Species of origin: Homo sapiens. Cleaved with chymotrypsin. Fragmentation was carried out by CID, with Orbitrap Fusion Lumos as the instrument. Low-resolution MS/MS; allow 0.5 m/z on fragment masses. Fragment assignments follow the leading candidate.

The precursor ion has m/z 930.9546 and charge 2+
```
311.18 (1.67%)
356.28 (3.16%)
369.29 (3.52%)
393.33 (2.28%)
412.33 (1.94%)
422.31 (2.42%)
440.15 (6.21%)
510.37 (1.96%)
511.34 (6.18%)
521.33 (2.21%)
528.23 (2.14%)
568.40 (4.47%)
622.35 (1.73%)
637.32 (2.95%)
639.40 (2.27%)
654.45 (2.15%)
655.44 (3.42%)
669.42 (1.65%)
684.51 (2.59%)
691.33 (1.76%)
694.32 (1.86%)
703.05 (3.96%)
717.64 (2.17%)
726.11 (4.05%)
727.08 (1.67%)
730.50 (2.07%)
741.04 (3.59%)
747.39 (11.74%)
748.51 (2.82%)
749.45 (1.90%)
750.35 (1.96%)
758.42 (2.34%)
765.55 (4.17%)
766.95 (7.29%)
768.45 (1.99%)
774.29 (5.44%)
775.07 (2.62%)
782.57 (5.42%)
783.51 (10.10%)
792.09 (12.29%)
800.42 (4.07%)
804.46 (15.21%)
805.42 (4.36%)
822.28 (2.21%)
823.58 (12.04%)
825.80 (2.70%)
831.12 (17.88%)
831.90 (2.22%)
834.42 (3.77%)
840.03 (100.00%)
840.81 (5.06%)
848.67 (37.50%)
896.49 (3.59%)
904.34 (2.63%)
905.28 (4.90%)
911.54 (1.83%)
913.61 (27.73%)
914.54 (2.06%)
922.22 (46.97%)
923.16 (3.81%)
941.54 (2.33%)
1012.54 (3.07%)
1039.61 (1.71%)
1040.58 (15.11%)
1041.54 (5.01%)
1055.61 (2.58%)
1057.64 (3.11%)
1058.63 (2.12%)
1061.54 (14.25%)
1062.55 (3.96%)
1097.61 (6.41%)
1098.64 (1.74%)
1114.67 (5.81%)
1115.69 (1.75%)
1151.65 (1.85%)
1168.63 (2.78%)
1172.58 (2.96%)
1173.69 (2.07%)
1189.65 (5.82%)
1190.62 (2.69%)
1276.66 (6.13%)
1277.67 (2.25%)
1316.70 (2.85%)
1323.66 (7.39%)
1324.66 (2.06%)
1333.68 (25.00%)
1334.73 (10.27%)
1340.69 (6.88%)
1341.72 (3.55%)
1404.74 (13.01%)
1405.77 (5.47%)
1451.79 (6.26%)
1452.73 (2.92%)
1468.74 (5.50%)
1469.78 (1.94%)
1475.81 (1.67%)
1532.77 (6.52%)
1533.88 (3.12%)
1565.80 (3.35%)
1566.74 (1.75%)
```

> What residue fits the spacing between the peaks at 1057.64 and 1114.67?
The match is glycine (G): gap 57.03, residue mass 57.02.

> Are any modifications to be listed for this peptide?
No reportable modification.

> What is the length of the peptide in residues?
19 residues.

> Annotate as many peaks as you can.
393.33 = y3; 521.33 = y5; 747.39 = y7; 804.46 = y8; 1061.54 = y10; 1189.65 = y11; 1276.66 = y12; 1333.68 = y13; 1404.74 = y14; 1532.77 = y16; 766.95 = y16^2; 823.58 = y17^2; 528.23 = b6; 800.42 = b9; 1057.64 = b11; 1114.67 = b12; 1340.69 = b14; 1468.74 = b16; 792.09 = b17^2; 848.67 = b18^2; 1172.58 = y11-17; 1316.70 = y13-17; 311.18 = b3-18; 369.29 = b4-17; 440.15 = b5-17; 511.34 = b6-17; 568.40 = b7-17; 654.45 = b8-18; 655.44 = b8-17; 911.54 = b10-17; 1040.58 = b11-17; 1097.61 = b12-17; 1323.66 = b14-17; 1451.79 = b16-17; 1565.80 = b17-17; 922.22 = precursor-18^2; 748.51 = y7 M+1; 805.42 = y8 M+1; 1041.54 = b11-17 M+1; 1058.63 = b11 M+1; 1062.55 = y10 M+1; 1098.64 = b12-17 M+1; 1115.69 = b12 M+1; 1173.69 = y11-17 M+1; 1190.62 = y11 M+1; 1277.67 = y12 M+1; 1324.66 = b14-17 M+1; 1334.73 = y13 M+1; 1341.72 = b14 M+1; 1405.77 = y14 M+1; 1452.73 = b16-17 M+1; 1469.78 = b16 M+1; 1533.88 = y16 M+1; 1566.74 = b17-17 M+1

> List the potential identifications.
QSIGAAGSQKEGPEGANLF (99%)

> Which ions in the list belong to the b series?
b6, b9, b11, b12, b14, b16, b17 and b18.

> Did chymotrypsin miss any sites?
1 found, after L18.

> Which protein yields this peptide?
CUGBP Elav-like family member 1 (CELF1, Q92879), residues 386 to 404.

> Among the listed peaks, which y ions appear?
y3, y5, y7, y8, y10, y11, y12, y13, y14, y16 and y17.